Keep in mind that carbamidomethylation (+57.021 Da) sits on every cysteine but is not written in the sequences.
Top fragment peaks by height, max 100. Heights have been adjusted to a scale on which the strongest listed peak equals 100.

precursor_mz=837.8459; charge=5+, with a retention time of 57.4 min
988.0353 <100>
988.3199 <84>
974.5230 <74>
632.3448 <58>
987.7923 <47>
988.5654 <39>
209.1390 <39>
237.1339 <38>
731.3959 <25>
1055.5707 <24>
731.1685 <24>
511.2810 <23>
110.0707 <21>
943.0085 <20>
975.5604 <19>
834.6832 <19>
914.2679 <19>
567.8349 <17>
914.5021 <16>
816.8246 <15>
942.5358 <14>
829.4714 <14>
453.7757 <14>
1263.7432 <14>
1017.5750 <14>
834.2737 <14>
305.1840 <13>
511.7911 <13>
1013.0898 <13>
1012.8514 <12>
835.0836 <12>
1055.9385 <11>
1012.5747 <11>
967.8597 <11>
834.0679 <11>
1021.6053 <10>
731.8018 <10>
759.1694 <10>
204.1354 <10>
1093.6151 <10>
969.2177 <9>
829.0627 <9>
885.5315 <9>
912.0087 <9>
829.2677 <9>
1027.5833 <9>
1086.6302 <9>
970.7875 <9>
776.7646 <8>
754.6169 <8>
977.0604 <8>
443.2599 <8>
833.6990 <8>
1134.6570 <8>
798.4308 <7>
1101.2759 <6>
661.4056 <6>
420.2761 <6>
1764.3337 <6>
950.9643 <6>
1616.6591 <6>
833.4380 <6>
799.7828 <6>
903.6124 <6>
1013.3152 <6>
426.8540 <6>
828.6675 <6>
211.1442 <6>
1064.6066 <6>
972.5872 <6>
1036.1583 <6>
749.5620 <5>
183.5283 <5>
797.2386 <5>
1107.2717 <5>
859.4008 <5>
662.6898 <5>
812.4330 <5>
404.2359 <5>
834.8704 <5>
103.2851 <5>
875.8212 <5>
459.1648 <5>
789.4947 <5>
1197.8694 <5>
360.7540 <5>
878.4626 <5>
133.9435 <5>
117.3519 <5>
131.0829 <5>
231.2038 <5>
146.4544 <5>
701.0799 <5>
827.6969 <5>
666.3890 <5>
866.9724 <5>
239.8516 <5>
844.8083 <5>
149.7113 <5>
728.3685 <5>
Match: HVPRAVFVDLEPTVIDEIRNGPYRQ(deam)LFHPEQLITGK
Confidence: likely
Next best: HVPRAVFVDLEPTVIDEIRN(deam)GPYRQLFHPEQLITGK (unlikely)
From protein: Tubulin alpha-4A chain (TUBA4A, P68366)
Explained peaks, taking the likeliest candidate: 204.1354 y2 +GK, 305.1840 y3 +T, 443.2599 y8^2, 511.7911 y9^2 +H, 914.5021 y15^2, 943.0085 y16^2 +G, 875.8212 y22^3, 1055.5707 y27^3, 237.1339 b2 +HV, 404.2359 b7^2, 453.7757 b8^2 +V, 511.2810 b9^2 +D, 1134.6570 b10 +L, 567.8349 b10^2, 632.3448 b11^2 +E, 731.3959 b13^2 +PT, 209.1390 a2, 110.0707 Imm-H

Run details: Species: Homo sapiens. Digestion: trypsin. Ion dissociation was performed by HCD.